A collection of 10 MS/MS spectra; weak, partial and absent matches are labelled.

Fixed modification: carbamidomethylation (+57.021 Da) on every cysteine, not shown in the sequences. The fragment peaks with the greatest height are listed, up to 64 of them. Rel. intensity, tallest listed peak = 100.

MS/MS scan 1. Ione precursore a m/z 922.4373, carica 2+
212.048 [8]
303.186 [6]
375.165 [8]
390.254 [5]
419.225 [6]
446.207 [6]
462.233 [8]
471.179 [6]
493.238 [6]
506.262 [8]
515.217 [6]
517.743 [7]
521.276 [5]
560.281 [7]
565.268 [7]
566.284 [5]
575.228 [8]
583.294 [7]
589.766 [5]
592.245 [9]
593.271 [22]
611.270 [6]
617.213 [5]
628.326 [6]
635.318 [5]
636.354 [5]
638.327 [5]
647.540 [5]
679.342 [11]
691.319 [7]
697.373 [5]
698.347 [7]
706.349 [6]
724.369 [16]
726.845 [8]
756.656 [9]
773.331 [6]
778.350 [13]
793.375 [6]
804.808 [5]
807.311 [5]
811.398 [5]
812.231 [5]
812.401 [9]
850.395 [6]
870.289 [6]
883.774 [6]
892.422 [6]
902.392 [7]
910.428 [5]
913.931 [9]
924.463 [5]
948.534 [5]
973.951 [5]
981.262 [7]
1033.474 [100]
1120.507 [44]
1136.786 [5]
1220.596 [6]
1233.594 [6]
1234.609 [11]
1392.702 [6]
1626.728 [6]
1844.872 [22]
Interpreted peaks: 592.245 [y4], 691.319 [y5 +V], 778.350 [y6 +S], 1033.474 [y9 +PSA], 1120.507 [y10 +S], 1233.594 [y11 +L], 724.369 [b7], 811.398 [b8 +S], 575.228 [y4-NH3], 446.207 [b5-H2O], 593.271 [b6-H2O], 1234.609 [b13-H2O], 913.931 [precursor-NH3^2+]
Candidate sequences: {"FASGTFLSPSASVQECR": "90%"}
PTMs: only the fixed ones | Precursor mass error: +1.6 ppm | Matched intensity: 43% | Protein's organism: Mus musculus

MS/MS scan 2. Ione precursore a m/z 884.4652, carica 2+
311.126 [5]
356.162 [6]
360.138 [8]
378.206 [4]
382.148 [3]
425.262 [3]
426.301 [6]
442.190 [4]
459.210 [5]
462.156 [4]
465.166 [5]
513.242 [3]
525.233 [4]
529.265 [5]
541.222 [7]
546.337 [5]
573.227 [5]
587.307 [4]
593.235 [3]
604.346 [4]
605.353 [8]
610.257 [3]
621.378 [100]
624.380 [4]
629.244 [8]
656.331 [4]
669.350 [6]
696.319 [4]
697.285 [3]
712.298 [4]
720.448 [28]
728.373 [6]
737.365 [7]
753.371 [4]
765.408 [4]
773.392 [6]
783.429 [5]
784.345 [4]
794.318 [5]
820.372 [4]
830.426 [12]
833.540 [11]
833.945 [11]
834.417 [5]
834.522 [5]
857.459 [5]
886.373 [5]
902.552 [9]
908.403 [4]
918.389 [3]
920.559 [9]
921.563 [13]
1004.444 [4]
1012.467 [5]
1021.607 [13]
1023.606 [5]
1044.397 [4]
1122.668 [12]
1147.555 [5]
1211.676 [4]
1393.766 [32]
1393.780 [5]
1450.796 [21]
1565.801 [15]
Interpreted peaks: 621.378 [y5], 833.945 [y14^2+], 459.210 [b4], 587.307 [b5 +K], 830.426 [b7 +KD], 1147.555 [b10 +EST], 604.346 [y5-NH3]
Candidate sequences: {"TVEEKKDESTGLIYR": "90%"}
PTMs: none | Precursor mass error: +6.1 ppm | Matched intensity: 27% | Protein's organism: Mus musculus

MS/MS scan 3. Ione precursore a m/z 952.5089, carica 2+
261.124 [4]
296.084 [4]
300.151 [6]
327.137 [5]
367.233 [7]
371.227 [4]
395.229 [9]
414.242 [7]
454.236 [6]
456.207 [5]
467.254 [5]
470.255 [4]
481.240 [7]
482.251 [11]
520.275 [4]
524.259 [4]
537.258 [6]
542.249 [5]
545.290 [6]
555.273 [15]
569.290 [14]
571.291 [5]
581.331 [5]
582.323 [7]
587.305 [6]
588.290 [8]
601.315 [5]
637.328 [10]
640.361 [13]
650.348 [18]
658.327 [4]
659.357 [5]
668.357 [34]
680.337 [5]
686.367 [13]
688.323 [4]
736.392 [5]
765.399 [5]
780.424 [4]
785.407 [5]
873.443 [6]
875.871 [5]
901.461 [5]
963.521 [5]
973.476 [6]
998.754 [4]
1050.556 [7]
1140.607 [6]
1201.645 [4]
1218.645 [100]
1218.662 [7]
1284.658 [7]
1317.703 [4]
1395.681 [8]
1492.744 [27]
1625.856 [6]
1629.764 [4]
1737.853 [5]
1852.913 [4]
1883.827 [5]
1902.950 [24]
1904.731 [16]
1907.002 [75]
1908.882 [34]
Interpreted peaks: 481.240 [y4], 637.328 [y6 +GV], 736.392 [y7 +V], 963.521 [y10 +GGL], 1050.556 [y11 +S], 1218.645 [y13 +PA], 1317.703 [y14 +V], 659.357 [y14^2+], 300.151 [b3 +ELG], 587.305 [b6 +LSS], 686.367 [b7 +V], 601.315 [y13-NH3^2+], 650.348 [y14-H2O^2+], 395.229 [b4-H2O], 569.290 [b6-H2O], 668.357 [b7-H2O], 371.227 [internal LGLS]
Candidate sequences: {"ELGLSSVPASGGLVGVYNGK": "90%"}
PTMs: none | Precursor mass error: -1.0 ppm | Matched intensity: 38% | Protein's organism: Mus musculus

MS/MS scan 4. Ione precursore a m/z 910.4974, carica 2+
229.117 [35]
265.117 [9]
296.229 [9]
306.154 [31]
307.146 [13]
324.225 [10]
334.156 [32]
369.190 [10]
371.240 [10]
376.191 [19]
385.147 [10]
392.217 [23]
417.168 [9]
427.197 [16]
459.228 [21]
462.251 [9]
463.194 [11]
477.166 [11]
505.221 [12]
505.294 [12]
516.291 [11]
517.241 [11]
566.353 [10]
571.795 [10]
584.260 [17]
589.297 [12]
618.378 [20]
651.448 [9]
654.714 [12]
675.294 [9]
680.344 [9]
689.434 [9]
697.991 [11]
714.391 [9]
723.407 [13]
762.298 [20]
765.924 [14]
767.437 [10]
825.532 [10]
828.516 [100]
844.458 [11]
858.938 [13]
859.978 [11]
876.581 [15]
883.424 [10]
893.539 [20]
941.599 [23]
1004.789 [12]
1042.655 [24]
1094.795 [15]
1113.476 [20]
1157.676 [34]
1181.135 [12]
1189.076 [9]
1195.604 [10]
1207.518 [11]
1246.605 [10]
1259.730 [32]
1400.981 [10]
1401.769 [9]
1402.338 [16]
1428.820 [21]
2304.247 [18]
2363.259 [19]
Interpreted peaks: 392.217 [y4], 505.294 [y5 +L], 618.378 [y6 +I], 828.516 [y8 +PL], 941.599 [y9 +L], 1042.655 [y10 +T], 1157.676 [y11 +D], 229.117 [b2 +VE], 376.191 [b3 +F], 714.391 [y13-NH3^2+], 324.225 [internal LPL], 463.194 [internal EFW]
Candidate sequences: {"VEFWTDTLPLILSASK": "99%"}
PTMs: none | Precursor mass error: +1.9 ppm | Matched intensity: 31% | Protein's organism: Mus musculus

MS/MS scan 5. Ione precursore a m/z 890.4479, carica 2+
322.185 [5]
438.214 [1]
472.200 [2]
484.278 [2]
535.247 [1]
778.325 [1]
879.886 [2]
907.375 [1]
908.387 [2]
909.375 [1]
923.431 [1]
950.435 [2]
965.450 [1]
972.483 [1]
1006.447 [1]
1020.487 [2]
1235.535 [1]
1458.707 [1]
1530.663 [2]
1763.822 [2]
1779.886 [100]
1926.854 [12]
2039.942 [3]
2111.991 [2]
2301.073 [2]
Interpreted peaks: 322.185 [y2 +FR], 923.431 [y7], 484.278 [b4], 1458.707 [b12], 1779.886 [precursor]
Candidate sequences: {"IRVDIMENQIMDFR": "60%"}

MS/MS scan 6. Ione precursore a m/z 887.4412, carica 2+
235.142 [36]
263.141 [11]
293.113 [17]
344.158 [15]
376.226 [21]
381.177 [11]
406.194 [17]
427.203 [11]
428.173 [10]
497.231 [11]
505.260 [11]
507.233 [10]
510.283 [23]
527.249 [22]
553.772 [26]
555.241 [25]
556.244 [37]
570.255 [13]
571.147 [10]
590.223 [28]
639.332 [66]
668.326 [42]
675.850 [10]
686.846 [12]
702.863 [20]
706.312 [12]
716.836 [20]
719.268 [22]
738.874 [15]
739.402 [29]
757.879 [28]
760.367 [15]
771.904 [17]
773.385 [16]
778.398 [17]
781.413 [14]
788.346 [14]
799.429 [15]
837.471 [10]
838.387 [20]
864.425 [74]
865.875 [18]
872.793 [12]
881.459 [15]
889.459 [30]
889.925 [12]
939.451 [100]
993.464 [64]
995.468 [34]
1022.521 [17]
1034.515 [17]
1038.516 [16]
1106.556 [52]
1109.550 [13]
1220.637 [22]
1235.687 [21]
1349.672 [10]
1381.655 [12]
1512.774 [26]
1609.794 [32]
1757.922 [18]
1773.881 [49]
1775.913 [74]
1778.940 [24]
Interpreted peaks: 864.425 [y7], 993.464 [y8 +E], 497.231 [y8^2+], 1106.556 [y9 +L], 553.772 [y9^2+], 263.141 [b2 +YV], 555.241 [b4 +YE], 668.326 [b5 +L], 781.413 [b6 +L], 760.367 [y6-NH3], 235.142 [a2], 527.249 [a4], 406.194 [internal YEL]
Candidate sequences: {"YVYELLESDCNLKK": "90%"}
PTMs: only the fixed ones | Precursor mass error: +1.3 ppm | Matched intensity: 26%

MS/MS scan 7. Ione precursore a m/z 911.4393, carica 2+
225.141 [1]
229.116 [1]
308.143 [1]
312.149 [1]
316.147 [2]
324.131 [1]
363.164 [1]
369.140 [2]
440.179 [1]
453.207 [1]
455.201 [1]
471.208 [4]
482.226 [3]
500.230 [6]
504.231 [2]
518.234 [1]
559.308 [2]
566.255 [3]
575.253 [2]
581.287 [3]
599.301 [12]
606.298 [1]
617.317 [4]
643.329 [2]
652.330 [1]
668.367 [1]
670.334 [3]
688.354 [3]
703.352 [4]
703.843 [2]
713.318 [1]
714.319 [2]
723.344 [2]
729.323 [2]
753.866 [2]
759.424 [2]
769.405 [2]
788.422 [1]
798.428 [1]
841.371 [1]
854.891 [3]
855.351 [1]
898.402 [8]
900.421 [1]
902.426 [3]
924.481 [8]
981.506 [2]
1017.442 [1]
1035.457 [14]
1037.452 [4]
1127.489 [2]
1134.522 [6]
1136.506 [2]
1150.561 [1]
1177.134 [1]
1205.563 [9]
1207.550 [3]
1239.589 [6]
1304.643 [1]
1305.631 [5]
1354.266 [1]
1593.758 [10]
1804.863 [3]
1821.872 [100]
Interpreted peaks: 924.481 [y8], 981.506 [y9 +G], 713.318 [b7], 841.371 [b8 +Q], 898.402 [b9 +G], 902.426 [precursor-H2O^2+], 1821.872 [precursor]
Candidate sequences: {"TPSPQDSQGLPTSTSYR": "60%"}

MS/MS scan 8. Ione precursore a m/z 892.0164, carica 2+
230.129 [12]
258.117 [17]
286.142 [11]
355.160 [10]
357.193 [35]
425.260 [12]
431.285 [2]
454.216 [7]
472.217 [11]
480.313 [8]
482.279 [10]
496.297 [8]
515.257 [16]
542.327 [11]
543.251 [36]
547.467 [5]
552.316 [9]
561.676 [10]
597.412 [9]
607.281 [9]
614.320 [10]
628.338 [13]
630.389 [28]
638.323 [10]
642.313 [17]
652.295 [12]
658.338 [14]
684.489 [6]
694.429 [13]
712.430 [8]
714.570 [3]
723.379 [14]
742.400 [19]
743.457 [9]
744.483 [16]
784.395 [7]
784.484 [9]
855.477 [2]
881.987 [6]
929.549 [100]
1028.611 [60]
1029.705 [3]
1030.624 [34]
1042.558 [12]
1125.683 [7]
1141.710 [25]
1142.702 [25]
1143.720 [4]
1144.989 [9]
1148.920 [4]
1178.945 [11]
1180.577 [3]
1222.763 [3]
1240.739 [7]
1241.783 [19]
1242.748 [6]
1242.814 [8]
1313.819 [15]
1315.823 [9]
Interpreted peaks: 630.389 [y6], 743.457 [y7 +L], 929.549 [y8 +W], 1028.611 [y9 +V], 1141.710 [y10 +L], 286.142 [b3 +DGL], 472.217 [b4 +W], 543.251 [b5 +A], 642.313 [b6 +V], 1222.763 [y11-H2O], 454.216 [b4-H2O], 515.257 [a5]
Candidate sequences: {"DGLWAVLVWLSIIAAR": "90%"}
PTMs: none | Precursor mass error: -0.5 ppm | Matched intensity: 39% | Protein's organism: Mus musculus

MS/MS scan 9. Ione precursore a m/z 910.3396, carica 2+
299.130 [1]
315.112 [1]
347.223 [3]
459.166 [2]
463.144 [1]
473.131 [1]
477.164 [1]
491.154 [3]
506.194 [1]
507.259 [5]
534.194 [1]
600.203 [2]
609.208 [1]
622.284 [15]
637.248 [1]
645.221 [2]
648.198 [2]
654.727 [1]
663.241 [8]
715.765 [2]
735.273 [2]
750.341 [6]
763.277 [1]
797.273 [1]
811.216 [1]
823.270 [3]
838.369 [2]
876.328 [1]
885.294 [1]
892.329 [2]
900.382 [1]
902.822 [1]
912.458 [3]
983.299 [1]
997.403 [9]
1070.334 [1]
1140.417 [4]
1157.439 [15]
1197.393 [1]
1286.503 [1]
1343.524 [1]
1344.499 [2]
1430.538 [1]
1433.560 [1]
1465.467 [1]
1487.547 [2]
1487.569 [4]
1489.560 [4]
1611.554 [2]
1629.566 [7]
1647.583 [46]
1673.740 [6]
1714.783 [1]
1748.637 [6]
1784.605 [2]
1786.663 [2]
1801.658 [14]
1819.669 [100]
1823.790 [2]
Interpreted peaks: 347.223 [y3 +TVK], 507.259 [y4 +C], 622.284 [y5 +D], 750.341 [y6 +Q], 997.403 [y8 +CS], 1157.439 [y9 +C], 1286.503 [y10 +E], 1343.524 [y11 +G], 1430.538 [y12 +S], 715.765 [y12^2+], 1487.547 [y13 +G], 1647.583 [y14 +C], 1748.637 [y15 +T], 534.194 [b6], 663.241 [b7 +E], 823.270 [b8 +C], 983.299 [b9 +C], 1070.334 [b10 +S], 1140.417 [y9-NH3], 735.273 [y13-H2O^2+], 1629.566 [y14-H2O], 315.112 [b3-H2O], 459.166 [b5-H2O], 645.221 [b7-H2O], 1819.669 [precursor], 491.154 [internal CSQD]
Candidate sequences: {"ATCGSGECCSQDCTVK": "99%"}
PTMs: only the fixed ones | Precursor mass error: +0.3 ppm | Matched intensity: 78% | Protein's organism: Mus musculus

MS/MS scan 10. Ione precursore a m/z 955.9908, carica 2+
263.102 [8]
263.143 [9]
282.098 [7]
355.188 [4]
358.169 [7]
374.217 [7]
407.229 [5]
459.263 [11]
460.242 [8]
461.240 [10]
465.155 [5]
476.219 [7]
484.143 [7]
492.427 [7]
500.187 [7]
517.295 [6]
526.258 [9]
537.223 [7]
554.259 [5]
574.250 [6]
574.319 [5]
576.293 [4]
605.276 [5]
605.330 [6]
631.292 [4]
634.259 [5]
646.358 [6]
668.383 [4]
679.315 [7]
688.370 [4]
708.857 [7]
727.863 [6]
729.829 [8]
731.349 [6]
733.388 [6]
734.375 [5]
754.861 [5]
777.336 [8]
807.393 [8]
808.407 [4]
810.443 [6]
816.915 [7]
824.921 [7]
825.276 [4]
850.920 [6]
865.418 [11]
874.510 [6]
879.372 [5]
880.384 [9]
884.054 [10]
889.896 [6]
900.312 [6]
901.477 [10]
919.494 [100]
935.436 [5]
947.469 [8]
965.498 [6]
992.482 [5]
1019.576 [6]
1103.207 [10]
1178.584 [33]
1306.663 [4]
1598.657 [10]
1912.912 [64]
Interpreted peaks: 374.217 [y3 +QAR], 461.240 [y4 +S], 919.494 [y8], 1178.584 [y10 +CV], 1306.663 [y11 +Q], 824.921 [y14^2+ +LTQ], 263.143 [b2 +VY], 605.330 [b5 +LTQ], 733.388 [b6 +Q], 992.482 [b8 +CV], 901.477 [y8-H2O], 708.857 [y12-H2O^2+], 459.263 [b4-H2O], 947.469 [precursor-NH3^2+], 358.169 [internal TQQ]
Candidate sequences: {"VYLTQQCVPFTISQAR": "90%"}
PTMs: only the fixed ones | Precursor mass error: -2.6 ppm | Matched intensity: 38% | Protein's organism: Mus musculus

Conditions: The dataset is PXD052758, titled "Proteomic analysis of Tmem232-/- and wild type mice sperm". Derived from Mus musculus. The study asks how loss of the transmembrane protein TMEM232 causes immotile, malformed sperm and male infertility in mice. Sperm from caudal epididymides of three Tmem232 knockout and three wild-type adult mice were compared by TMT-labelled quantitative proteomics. Enzyme: trypsin. Acquisition instrument: timsTOF Pro. Charge deconvolution was applied to those fragments whose charge was readable.